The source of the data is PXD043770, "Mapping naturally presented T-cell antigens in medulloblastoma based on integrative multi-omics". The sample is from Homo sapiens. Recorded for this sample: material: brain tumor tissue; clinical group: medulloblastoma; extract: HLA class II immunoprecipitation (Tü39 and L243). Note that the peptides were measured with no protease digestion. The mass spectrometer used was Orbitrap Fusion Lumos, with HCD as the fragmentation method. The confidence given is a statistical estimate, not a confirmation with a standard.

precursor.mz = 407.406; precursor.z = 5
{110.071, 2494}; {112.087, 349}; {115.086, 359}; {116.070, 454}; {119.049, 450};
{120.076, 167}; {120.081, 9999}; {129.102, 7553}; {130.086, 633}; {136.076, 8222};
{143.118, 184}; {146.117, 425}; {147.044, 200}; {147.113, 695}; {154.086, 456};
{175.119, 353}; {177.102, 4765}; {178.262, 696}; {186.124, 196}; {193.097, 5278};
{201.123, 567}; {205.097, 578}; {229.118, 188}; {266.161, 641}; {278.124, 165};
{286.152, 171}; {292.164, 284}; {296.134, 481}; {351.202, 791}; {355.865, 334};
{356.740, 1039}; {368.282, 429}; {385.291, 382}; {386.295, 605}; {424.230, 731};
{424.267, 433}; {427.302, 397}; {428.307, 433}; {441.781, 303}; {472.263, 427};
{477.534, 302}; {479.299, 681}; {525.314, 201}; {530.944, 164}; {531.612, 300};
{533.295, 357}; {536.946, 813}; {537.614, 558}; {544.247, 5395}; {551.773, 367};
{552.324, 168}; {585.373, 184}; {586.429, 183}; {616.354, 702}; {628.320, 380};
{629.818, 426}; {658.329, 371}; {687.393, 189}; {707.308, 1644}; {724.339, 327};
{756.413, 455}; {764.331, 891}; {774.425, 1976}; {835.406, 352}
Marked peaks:
y1: 147.113
y3: 351.202
y4: 479.299
y5: 616.354
y6: 687.393
y7: 774.425
y9++: 533.295
y9+++: 355.865
y15+++: 536.946
b2: 205.097
y1-H2O: 129.102
y1-NH3: 130.086
y7-H2O: 756.413
a2: 177.102
internal KG: 186.124
internal HK: 266.161
internal SAH-H2O: 278.124
internal YK: 292.164
internal SAH: 296.134
internal KSAH: 424.230
Imm-H: 110.071
Imm-R-NH3: 112.087
Imm-F: 120.081
Imm-Y: 136.076
Peptide call: GFGYGGRASDYKSAHKGFK
Probability: 99%
Next best: none found
Chemical formula: C92H133N27O26
Intensity explained: 62%
Organism: Homo sapiens
Neutral mass: 2031.994 Da
Stretches of unproven order: G1-F2, G3-Y4, G5-D10, Y11-K12, G17-F18